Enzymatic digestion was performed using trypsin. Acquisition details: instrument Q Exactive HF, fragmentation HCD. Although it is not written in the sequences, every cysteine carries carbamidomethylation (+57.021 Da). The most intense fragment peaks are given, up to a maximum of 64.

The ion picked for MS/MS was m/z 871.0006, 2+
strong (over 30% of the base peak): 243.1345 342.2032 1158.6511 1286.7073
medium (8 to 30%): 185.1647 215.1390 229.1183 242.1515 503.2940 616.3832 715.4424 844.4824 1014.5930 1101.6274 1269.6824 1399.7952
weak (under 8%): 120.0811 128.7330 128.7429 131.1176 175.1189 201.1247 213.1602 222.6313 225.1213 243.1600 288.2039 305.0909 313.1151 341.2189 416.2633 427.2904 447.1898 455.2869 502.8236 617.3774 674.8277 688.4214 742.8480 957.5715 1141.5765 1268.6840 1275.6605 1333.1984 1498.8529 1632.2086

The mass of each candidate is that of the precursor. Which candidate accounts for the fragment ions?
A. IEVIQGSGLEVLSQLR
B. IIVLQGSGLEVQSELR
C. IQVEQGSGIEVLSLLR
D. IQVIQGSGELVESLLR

Answer: A
Match counts for b and y ions: 17 for A, 2 for B, 4 for C and 4 for D.

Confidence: 99%
Ions assigned:
243.13  b2
1158.65  y11
342.20  b3
1286.71  y12
215.14  a2
1014.59  y9
1399.80  y13
503.29  y4
1269.68  y12-NH3
616.38  y5
1101.63  y10
844.48  y7
715.44  y6
242.15  internal IQ
185.16  internal VI-CO
229.12  internal EV
175.12  y1
957.57  y8
213.16  internal VI
455.29  b4
288.20  y2
1498.85  y14
1268.68  y12-H2O
201.12  internal LS
341.22  internal VIQ
416.26  y3
427.29  a4
225.12  b2-H2O